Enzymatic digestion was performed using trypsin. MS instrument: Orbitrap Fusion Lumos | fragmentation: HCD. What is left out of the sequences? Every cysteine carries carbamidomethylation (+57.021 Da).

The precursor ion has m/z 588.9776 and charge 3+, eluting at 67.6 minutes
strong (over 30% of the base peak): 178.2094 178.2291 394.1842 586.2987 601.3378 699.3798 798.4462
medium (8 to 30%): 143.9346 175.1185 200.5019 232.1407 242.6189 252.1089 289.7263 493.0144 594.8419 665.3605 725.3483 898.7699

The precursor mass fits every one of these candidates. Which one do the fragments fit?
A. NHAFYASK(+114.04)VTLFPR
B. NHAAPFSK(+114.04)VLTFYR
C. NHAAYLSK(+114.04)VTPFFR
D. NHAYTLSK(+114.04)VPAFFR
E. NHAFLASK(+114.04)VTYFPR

B - NHAAPFSK(+114.04)VLTFYR. The b and y ion matches total 2 for A, 7 for B, 3 for C, 3 for D and 2 for E.

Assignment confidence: secure
Labelled peaks: [(175.1185, "y1"), (252.1089, "b2"), (394.1842, "b4"), (586.2987, "y4"), (699.3798, "y5"), (725.3483, "b7"), (798.4462, "y6")]